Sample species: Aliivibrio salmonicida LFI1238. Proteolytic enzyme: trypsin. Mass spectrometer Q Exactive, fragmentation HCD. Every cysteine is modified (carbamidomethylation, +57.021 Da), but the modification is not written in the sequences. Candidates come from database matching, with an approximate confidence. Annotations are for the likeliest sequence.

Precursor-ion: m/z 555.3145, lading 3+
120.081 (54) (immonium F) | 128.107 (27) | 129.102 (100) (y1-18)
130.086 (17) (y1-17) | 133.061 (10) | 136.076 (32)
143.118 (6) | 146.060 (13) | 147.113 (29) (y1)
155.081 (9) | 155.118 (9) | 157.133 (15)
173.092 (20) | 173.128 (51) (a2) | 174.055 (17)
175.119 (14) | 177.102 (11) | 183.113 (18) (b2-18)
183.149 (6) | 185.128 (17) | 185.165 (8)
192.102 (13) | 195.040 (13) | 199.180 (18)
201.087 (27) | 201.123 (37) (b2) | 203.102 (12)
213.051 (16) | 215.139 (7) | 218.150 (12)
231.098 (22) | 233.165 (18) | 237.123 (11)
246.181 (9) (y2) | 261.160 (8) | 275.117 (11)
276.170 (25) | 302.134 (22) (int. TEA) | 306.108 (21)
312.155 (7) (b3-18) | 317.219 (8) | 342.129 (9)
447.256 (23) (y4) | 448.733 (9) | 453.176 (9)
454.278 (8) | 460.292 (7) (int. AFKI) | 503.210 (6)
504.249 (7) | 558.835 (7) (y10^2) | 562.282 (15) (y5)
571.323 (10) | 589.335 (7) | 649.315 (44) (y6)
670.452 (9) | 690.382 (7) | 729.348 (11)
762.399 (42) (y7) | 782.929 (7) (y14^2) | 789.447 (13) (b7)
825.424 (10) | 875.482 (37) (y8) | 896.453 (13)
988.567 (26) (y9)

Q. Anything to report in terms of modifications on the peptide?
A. Modifications to report: none.

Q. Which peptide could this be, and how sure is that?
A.
1) VTEAFKIILSDSNVK | 0.99

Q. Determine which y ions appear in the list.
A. y1, y2, y4, y5, y6, y7, y8, y9, y10 and y14.

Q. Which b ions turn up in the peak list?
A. b2 and b7.

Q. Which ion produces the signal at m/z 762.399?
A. m/z 762.399 is labelled y7, which refers to the last 7 residues (LSDSNVK), charge 1+.

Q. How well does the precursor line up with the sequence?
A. That is an error of +1.5 ppm, since the calculated m/z is 555.3137.